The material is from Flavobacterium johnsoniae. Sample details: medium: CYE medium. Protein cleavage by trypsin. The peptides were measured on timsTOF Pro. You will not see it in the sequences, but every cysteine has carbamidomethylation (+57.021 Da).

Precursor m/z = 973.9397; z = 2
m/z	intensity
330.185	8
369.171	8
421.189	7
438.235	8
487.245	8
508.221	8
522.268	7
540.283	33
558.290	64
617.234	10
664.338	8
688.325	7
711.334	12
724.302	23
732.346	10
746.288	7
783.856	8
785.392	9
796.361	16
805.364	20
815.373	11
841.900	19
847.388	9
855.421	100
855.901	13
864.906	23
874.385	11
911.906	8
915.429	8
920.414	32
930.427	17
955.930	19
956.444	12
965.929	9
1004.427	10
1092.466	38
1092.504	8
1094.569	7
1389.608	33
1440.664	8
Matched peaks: 421.189: y4, 508.221: y5 +S, 724.302: y7 +SE, 1092.466: y11, 1389.608: y14 +PEA, 487.245: b5, 558.290: b6 +A, 855.421: b9 +PEA, 1094.569: b12 +PAA, 864.906: b18++, 369.171: b4-NH3, 540.283: b6-H2O, 711.334: b15-H2O++, 805.364: b17-H2O++, 855.901: b18-H2O++, 920.414: b19-H2O++
Best hit: KAEGTAPEAPAAESESTTEA
How sure: probable, 90%
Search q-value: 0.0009
Protein: Large ribosomal subunit protein bL17 (rplQ, A5FN14)
Position in protein: 142-161
Organism: Flavobacterium johnsoniae
Observed mass: 1945.865 Da
Peptide ends: one end was not made by the enzyme